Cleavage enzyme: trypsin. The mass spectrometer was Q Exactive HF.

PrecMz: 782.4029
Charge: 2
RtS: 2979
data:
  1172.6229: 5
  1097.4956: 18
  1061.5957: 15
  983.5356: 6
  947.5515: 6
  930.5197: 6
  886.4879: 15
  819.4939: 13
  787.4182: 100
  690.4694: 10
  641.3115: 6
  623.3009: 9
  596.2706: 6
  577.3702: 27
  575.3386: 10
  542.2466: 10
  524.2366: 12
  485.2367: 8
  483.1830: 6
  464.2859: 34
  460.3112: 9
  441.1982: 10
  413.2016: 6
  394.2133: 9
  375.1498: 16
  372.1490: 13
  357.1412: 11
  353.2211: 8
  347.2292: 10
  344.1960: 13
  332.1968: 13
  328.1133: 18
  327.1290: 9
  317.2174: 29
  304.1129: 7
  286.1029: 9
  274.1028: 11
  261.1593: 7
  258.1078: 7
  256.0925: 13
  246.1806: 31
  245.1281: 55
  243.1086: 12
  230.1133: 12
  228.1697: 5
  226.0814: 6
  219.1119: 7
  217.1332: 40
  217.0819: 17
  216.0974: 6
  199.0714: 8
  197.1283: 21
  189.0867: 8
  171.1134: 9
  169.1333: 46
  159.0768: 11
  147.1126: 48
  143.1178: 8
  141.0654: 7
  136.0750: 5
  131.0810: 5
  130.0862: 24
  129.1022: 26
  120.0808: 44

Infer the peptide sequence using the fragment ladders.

Precursor record: m/z 782.4029 | charge 2+ | neutral mass 1562.791 Da.

y ladder (C-terminus first), start = water + proton (19.018):
y1 147.1126: +128.0948 = K
y2 246.1806: +99.0680 = V
y3 317.2174: +71.0368 = A
y4 464.2859: +147.0685 = F
y5 577.3702: +113.0843 = L/I
y7 819.4939: +242.1237 = a gap that may be E + L/I, or K + N (this step gives no order)
y8 947.5515: +128.0576 = Q
y9 1061.5957: +114.0442 = N
The whole peptide (MH+) lies 502.20 above the last y ion, matching an unassigned stretch

Stepping through the b ions from the N-terminus, beginning from a proton (1.007):
b2 159.0768: +158.0695 = a gap that may be A + S, or G + T (this step gives no order)
b3 274.1028: +115.0260 = D
b4 375.1498: +101.0470 = T

Joining the ladders at b 375.1498 and y 1061.5957: 128.06 = Q

The steps fix (158.0695 Da)DTQNQ(242.1237 Da)LFAVK, where a mass stands for residues that they leave open. Leu and Ile weigh the same, so both are written L.

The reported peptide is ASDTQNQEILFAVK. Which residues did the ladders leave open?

The gap of 158.0695 is AS, calculated 158.069.
The gap of 242.1237 is EI, calculated 242.127.
The whole peptide comes to 1562.794 Da, against 1562.791 measured.

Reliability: 99%
Fragment ions: 120.0808 = imm. F | 129.1022 = y1-18 | 130.0862 = y1-17 | 131.0810 = a2 | 141.0654 = b2-18 | 147.1126 = y1 | 159.0768 = b2 | 228.1697 = y2-18 | 246.1806 = y2 | 256.0925 = b3-18 | 274.1028 = b3 | 286.1029 = int. SDT-18 | 304.1129 = int. SDT | 317.2174 = y3 | 332.1968 = int. LFA | 357.1412 = b4-18 | 372.1490 = int. NQE | 375.1498 = b4 | 464.2859 = y4 | 485.2367 = int. NQEI | 577.3702 = y5 | 819.4939 = y7 | 930.5197 = y8-17 | 947.5515 = y8 | 1061.5957 = y9 | 1172.6229 = y10-17